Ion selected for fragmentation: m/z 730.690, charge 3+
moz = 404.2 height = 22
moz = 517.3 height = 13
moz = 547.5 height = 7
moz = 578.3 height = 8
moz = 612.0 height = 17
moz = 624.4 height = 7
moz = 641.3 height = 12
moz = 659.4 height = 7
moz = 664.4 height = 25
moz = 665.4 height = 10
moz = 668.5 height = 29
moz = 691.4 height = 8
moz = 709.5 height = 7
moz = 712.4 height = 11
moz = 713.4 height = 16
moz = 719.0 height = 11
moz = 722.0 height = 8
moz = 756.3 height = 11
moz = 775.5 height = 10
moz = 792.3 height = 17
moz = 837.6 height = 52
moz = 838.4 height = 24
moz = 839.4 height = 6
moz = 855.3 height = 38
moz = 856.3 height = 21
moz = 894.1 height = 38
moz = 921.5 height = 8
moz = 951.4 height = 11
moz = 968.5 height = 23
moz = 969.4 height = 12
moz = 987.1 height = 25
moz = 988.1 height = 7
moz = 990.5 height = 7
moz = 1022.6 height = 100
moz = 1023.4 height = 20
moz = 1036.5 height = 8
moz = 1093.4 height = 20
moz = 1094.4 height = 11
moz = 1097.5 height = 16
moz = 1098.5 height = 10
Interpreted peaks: 404.2: y4; 517.3: y5; 664.4: y6; 792.3: y7; 921.5: y8; 1036.5: y9; 1093.4: y10; 547.5: y10++; 612.0: y11++; 668.5: y12++; 775.5: y14++; 641.3: b6; 756.3: b7; 855.3: b8; 968.5: b9; 1097.5: b10; 578.3: b11++; 837.6: b15++; 894.1: b16++; 987.1: b18++; 1022.6: b19++; 659.4: y12-H2O++; 951.4: b17++ or b9-NH3; 665.4: y6 iso1; 856.3: b8 iso1; 969.4: b9 iso1; 1094.4: y10 iso1; 1098.5: b10 iso1
Sequence: LGENNIDVLEGDEQFIDAAK
How sure: 0.99
Next best: none in contention
PTMs: none
Share of listed intensity explained: 82%
Cleavages seen: 13 of 19
From protein: trypsin (PRSS2, A0A4X1UYH1)
Residues: 73-92
Organism: Sus scrofa
Neutral mass: 2189.048 Da
Stretches of unproven order: L1-I6, D17-A18

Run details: The proteins underwent trypsin digestion. Instrument: LTQ Orbitrap Velos (fragmentation by CID). Fragments were measured at unit resolution, so match them within 0.5 m/z.